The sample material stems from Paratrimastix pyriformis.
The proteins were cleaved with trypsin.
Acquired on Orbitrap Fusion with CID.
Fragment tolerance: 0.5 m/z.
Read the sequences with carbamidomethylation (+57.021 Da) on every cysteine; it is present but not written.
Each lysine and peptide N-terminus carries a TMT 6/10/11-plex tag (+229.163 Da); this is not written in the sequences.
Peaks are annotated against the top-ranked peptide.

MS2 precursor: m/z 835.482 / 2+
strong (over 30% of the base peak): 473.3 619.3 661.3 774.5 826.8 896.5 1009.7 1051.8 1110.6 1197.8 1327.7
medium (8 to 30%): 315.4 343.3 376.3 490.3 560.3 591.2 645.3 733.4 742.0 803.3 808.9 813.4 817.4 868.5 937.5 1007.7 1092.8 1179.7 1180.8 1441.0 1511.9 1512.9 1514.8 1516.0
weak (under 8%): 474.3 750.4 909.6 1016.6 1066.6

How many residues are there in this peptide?
It has 10 residues.

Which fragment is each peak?
315.4 -> a_1 | 343.3 -> b_1 | 376.3 -> y_1 | 473.3 -> y_2 | 474.3 -> y_2 iso1 | 490.3 -> b_2 | 560.3 -> y_3 | 591.2 -> a_3 or y_8++ | 619.3 -> b_3 | 661.3 -> y_4 | 733.4 -> b_4 | 774.5 -> y_5 | 826.8 -> parent-H2O++ | 868.5 -> a_5 | 896.5 -> b_5 | 937.5 -> y_6 | 1009.7 -> b_6 | 1051.8 -> y_7 | 1110.6 -> b_7 | 1179.7 -> b_8-H2O | 1180.8 -> y_8 | 1197.8 -> b_8 | 1327.7 -> y_9

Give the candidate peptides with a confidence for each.
LFENYITSPK
Match probability: 99%

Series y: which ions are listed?
y1, y2, y3, y4, y5, y6, y7, y8 and y9.

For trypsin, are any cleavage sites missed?
None present.

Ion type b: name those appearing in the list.
b1, b2, b3, b4, b5, b6, b7 and b8.